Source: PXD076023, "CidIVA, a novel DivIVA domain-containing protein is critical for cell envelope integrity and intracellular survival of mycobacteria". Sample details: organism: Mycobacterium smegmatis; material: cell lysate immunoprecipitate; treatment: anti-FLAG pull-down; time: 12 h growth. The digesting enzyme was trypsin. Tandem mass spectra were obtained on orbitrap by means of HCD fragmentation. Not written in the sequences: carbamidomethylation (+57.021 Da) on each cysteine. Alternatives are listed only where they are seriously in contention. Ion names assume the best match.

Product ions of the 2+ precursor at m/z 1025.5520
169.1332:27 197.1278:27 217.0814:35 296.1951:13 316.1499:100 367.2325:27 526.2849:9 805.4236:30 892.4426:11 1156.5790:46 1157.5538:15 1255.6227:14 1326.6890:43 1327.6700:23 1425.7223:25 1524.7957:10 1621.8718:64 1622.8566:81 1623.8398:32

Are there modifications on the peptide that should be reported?
Negative.

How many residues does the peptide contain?
Number of residues: 19.

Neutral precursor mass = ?
Multiplying (m/z − 1.00728) by 2 gives a neutral mass of 2049.089 Da.

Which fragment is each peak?
805.4236 is y7+, 1156.5790 is y10+, 1255.6227 is y11+, 1326.6890 is y12+, 1425.7223 is y13+, 1524.7957 is y14+, 1621.8718 is y15+, 217.0814 is b2+, 316.1499 is b3+, 526.2849 is b5+, 169.1332 is internal PV-CO, 197.1278 is internal PV, 296.1951 is internal PVV, 367.2325 is internal PVVA

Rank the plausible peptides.
TDVLPVVAVTYSPGPHLER
Reliability: 0.99

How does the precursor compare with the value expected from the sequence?
Taking 1025.5520 as the calculated m/z, the error equals 0.0 ppm.

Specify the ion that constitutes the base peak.
That's b3+ at m/z 316.1499, in other words the first 3 residues (TDV), charge 1+.

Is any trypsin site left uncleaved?
No missed sites.